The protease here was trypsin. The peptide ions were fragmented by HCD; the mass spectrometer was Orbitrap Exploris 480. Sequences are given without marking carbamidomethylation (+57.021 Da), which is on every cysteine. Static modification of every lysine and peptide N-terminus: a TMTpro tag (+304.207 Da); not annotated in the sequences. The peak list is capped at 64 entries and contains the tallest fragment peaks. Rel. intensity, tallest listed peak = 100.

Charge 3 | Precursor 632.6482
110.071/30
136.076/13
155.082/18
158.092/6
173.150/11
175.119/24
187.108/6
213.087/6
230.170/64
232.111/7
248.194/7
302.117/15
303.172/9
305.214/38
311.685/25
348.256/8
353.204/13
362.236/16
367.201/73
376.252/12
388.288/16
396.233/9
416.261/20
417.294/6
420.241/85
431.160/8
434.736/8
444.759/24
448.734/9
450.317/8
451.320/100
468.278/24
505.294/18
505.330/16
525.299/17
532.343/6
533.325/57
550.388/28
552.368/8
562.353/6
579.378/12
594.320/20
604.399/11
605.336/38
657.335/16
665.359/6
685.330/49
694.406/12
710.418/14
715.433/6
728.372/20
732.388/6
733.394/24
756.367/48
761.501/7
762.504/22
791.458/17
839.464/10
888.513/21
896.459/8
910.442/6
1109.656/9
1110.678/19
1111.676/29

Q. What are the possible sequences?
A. GYCAPGM(+15.99)ECVK 99%

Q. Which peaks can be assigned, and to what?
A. 451.32 -> y1; 685.33 -> b3; 756.37 -> b4; 305.21 -> tag ion; 550.39 -> y2; 728.37 -> a4; 525.30 -> b2; 657.34 -> a3; 362.24 -> b1; 302.12 -> internal PGM(+15.99); 710.42 -> y3; 136.08 -> imm(Y); 839.46 -> y4; 431.16 -> internal PGM(+15.99)E; 910.44 -> b6